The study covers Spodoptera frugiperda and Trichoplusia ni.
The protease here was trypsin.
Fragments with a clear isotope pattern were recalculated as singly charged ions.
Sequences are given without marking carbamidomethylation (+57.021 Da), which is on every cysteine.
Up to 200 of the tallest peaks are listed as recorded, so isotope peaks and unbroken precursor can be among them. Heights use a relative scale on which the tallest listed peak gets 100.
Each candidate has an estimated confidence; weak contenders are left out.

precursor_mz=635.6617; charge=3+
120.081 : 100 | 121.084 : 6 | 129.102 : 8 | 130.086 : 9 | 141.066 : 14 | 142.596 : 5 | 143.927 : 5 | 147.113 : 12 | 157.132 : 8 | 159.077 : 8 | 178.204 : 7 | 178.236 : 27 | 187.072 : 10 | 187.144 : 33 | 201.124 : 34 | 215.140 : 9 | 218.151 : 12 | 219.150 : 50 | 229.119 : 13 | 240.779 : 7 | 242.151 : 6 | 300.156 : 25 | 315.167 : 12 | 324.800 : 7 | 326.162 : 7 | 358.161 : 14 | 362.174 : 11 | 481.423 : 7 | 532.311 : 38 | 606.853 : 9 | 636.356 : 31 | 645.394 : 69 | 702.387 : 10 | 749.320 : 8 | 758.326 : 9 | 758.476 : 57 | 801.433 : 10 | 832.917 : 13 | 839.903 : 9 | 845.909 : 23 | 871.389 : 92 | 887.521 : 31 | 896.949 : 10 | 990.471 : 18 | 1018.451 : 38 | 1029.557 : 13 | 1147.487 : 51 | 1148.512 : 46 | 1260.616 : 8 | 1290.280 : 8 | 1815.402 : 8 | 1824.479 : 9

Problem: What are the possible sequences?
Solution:
  LQQRDDDFELLNSLAK (prob. 0.99)

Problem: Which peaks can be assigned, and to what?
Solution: 120.081 immonium F, 871.389 b7+, 645.394 y6+, 758.476 y7+, 1147.487 b9+, 532.311 y5+, 1018.451 b8+, 201.124 y2-NH3+, 887.521 y8+, 990.471 a8+, 218.151 y2+, 315.167 int LNS, 147.113 y1+, 130.086 y1-NH3+, 129.102 y1-H2O+, 242.151 b2+, 121.084 immonium F M+1

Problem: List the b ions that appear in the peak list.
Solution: b2, b7, b8 and b9.